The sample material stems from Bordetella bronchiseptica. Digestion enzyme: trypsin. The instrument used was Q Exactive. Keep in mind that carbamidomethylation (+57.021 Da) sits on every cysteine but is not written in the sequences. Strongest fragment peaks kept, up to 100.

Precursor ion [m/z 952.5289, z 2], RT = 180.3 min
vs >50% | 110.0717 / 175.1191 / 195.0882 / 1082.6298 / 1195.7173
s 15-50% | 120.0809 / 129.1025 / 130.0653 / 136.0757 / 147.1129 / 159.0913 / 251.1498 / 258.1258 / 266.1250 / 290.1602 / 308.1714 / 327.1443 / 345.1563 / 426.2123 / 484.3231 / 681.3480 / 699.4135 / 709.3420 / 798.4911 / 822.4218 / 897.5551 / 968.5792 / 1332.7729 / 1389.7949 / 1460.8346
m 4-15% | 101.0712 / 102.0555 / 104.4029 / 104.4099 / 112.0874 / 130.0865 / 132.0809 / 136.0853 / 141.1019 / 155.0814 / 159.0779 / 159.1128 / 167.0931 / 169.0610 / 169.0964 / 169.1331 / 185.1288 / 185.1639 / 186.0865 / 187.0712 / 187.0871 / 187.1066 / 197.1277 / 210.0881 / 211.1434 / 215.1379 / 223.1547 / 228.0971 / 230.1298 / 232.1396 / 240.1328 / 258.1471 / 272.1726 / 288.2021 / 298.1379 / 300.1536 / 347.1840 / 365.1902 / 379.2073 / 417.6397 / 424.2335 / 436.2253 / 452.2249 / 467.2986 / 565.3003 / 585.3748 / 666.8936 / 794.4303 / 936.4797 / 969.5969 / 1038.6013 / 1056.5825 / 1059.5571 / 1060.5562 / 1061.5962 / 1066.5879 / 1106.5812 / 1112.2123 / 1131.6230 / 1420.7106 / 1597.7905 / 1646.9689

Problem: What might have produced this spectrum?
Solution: AWSVAGHLNAVVNTPVLR [high, 99%]

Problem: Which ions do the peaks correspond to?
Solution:
- immonium H, 110.07
- immonium R-NH3, 112.09
- immonium W, 159.09
- internal-SV-CO, 159.11
- internal-GH-CO, 167.09
- internal-SV-H2O, 169.10
- internal-PV-CO, 169.13
- y(1), 175.12
- internal-NA, 186.09
- internal-SV, 187.11
- internal-GH, 195.09
- internal-PV, 197.13
- internal-HL-CO, 223.15
- a(2), 230.13
- internal-SVA-H2O, 240.13
- internal-HL, 251.15
- b(2), 258.13
- internal-SVA, 258.15
- internal-AGH, 266.13
- y(2), 288.20
- internal-GHL, 308.17
- b(3)-H2O, 327.14
- b(3), 345.16
- internal-AGHL, 379.21
- b(4)-H2O, 426.21
- y(4)-NH3, 467.30
- y(4), 484.32
- y(5), 585.37
- y(12)++, 666.89
- a(7), 681.35
- y(6), 699.41
- b(7), 709.34
- a(8), 794.43
- y(7), 798.49
- b(8), 822.42
- y(8), 897.56
- b(9), 936.48
- y(9), 968.58
- y(10), 1082.63
- b(11), 1106.58
- y(11), 1195.72
- y(12), 1332.77
- y(13), 1389.79
- b(14), 1420.71
- y(14), 1460.83